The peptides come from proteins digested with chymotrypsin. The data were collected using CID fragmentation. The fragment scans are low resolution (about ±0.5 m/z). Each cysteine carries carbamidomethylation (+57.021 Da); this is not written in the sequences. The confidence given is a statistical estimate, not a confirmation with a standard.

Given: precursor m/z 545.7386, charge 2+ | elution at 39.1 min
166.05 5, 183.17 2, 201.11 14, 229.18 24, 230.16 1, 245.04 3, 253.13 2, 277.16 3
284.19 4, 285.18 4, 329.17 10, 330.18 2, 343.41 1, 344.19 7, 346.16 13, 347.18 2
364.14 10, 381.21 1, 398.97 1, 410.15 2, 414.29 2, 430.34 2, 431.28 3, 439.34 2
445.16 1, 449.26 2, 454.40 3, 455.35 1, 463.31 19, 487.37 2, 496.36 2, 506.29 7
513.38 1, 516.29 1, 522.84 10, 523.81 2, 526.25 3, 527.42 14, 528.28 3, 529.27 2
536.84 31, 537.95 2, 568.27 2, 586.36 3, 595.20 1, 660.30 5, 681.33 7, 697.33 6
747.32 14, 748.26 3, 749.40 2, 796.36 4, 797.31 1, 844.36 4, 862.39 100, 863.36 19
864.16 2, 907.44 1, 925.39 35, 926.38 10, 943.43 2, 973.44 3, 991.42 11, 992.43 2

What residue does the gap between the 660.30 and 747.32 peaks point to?
The spacing comes out at 87.02. That corresponds to serine (S), residue mass 87.03.

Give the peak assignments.
y1 (166.05), y3 (410.15), y5 (660.30), y6 (747.32), y7 (862.39), y8 (991.42), b2 (229.18), b3 (344.19), b4 (431.28), b6 (681.33), b7 (796.36), b8 (925.39), b8 2+ (463.31), y2-H2O (277.16), y7-H2O (844.36), y8-H2O (973.44), b5-H2O (526.25), b8-H2O (907.44), a2 (201.11), precursor-H2O 2+ (536.84), y6 iso1 (748.26), b7 iso1 (797.31), y7 iso1 (863.36), b8 iso1 (926.38), y8 iso1 (992.43)

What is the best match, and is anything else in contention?
1. VEDSIHDEF (confidence 0.99)